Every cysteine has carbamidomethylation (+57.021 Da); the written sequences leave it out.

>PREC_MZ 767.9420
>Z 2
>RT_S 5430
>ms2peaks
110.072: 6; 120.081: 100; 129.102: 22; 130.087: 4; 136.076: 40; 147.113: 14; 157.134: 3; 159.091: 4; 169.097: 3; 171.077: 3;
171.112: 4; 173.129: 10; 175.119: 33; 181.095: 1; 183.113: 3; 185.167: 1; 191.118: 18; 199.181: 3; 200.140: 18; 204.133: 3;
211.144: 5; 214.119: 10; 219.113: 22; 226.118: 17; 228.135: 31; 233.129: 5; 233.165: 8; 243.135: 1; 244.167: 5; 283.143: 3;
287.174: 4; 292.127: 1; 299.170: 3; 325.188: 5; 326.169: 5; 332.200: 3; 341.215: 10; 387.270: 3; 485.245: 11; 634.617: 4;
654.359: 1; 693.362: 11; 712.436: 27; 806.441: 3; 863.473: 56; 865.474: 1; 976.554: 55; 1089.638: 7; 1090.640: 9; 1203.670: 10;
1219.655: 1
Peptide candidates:
#1 FALNLLGLYQNIR [very high, 99%]
Modifications: none
Molecular formula: C72H115N19O18
Precursor error: +1.8 ppm
Measured neutral mass: 1533.869 Da
Residues whose order the peaks leave open: F1-A2, Y9-I12
Peak assignments: 120.081 immonium F | 863.473 y7 | 976.554 y8 | 136.076 immonium Y | 175.119 y1 | 228.135 int. LN | 219.113 b2 | 200.140 int. LN-CO | 191.118 a2 | 693.362 y5 | 1203.670 y10 | 341.215 int. LNL | 1089.638 y9 | 171.112 int. LG | 299.170 int. ALN | 806.441 y6 | 332.200 b3 | 292.127 int. YQ

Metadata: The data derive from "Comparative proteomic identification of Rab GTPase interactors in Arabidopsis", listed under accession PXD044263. Source species: Arabidopsis thaliana. The proteins were cleaved with trypsin. Spectrometer: Q Exactive.